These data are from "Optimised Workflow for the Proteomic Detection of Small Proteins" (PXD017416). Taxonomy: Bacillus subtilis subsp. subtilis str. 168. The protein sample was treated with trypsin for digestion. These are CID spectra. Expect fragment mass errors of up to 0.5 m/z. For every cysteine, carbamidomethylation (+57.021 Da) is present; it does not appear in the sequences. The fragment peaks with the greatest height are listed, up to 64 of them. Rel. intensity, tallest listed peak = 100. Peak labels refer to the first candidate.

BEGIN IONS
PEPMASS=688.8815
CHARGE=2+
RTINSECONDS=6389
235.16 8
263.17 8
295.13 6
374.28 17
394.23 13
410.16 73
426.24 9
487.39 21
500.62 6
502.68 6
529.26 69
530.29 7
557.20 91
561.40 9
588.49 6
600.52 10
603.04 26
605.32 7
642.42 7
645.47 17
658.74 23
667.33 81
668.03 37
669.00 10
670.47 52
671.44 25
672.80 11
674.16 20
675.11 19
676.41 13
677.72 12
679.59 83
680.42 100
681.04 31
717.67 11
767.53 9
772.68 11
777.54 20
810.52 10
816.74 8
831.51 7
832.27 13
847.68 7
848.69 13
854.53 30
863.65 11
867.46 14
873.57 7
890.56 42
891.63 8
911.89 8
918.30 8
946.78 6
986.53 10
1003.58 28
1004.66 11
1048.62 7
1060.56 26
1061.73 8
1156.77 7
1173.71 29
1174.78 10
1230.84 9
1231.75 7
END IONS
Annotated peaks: 679.59 prec-H2O++ | 890.56 b7+ | 1173.71 b10+ | 1003.58 b8+ | 1060.56 b9+ | 603.04 y11++ | 487.39 y5+ | 777.54 b6+ | 374.28 y4+ | 1004.66 b8+ isotope | 772.68 y8+ | 986.53 b8-NH3+ | 600.52 y6+ | 1174.78 b10+ isotope | 1230.84 b11+ | 1061.73 b9+ isotope | 891.63 b7+ isotope | 605.32 b4+ | 1048.62 y10+ | 1231.75 b11+ isotope | 1156.77 b10-NH3+ | 873.57 b7-NH3+ | 588.49 b4-NH3+
Match: (+43.01)-ERFETAILGLGK (prob. 25%)